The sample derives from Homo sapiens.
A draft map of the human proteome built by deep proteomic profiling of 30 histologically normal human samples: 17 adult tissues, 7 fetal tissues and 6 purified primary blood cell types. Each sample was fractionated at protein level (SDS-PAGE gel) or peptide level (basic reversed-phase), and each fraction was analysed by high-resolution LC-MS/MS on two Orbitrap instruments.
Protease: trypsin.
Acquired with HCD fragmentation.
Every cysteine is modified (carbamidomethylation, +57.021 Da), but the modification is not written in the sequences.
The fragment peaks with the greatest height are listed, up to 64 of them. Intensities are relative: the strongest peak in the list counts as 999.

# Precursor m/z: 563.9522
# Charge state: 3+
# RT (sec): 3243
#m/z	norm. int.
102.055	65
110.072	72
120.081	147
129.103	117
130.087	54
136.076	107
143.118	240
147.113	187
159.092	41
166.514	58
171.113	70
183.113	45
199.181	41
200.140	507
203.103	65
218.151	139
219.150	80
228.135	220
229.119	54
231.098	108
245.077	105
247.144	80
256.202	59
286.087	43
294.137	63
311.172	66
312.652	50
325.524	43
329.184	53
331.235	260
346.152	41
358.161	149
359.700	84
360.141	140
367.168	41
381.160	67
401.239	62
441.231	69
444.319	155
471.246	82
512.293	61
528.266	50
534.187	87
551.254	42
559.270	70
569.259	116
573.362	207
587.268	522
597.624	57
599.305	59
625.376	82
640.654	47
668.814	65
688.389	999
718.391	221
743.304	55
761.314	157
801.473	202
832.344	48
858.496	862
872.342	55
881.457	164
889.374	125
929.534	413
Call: (carb)-NLTEEMAGLDEIIAK (confidence 99%)
Monoisotopic mass: 1688.8291 Da
Mass error: +3.4 ppm
Observed mass: 1688.835 Da
Order taken from the database: N1-M6
Identified fragments: immonium E = 102.06, y1-H2O = 129.10, y1-NH3 = 130.09, int GL-CO = 143.12, y1 = 147.11, int GL = 171.11, y2-H2O = 200.14, int TE-CO = 203.10, y2 = 218.15, int LD = 229.12, int TE = 231.10, int DE = 245.08, y3 = 331.24, int LDE = 358.16, int TEE = 360.14, y7(2+) = 401.24, y4 = 444.32, int LDEI = 471.25, y5 = 573.36, y6 = 688.39, b6-H2O = 743.30, b6 = 761.31, y7 = 801.47, b7 = 832.34, y8 = 858.50, b8-NH3 = 872.34, b8 = 889.37, y9 = 929.53